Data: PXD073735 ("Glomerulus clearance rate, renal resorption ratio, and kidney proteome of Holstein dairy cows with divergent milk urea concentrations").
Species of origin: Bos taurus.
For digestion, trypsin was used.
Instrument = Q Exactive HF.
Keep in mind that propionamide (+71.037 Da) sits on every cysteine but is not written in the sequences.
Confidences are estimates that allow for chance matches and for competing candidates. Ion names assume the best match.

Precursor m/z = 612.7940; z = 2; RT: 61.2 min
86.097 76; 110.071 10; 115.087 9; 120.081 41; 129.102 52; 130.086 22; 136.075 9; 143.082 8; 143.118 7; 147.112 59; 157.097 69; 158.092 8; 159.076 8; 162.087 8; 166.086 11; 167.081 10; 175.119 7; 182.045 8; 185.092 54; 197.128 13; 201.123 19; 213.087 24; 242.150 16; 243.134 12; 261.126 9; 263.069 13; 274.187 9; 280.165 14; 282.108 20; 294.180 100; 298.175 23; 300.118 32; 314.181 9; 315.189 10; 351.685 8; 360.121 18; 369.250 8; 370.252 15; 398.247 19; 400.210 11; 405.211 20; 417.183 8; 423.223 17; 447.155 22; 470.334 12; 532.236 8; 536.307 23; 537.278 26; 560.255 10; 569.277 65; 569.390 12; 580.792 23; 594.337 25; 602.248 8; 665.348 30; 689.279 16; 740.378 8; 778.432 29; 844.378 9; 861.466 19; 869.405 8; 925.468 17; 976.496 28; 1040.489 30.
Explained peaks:
147.11 → y1 +K
294.18 → y2 +F
423.22 → y3 +E
536.31 → y4 +I
665.35 → y5 +E
778.43 → y6 +L
925.47 → y7 +M(+15.99)
1040.49 → y8 +D
569.28 → y9++ +P
185.09 → b2 +SP
300.12 → b3 +D
447.16 → b4 +M(+15.99)
689.28 → b6 +LE
129.10 → y1-H2O
130.09 → y1-NH3
405.21 → y3-H2O
861.47 → y7-CH4SO
976.50 → y8-CH4SO
537.28 → y9-CH4SO++
167.08 → b2-H2O
282.11 → b3-H2O
157.10 → a2
580.79 → precursor-CH4SO++
213.09 → internal PD
243.13 → internal LE
261.13 → internal M(+15.99)L
263.07 → internal DM(+15.99)
360.12 → internal PDM(+15.99)
602.25 → internal PDM(+15.99)LE
86.10 → imm(L/I)
120.08 → imm(F)
Peptide matches:
* SPDM(+15.99)LEIEFK - very high
Monoisotopic mass: 1223.5744 Da
Mass error: -0.8 ppm
Cleavages seen: 9 of 9
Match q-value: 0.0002
Protein match: Argininosuccinate synthase (ASS1, P14568)
Organism: Bos taurus
Order taken from the database: none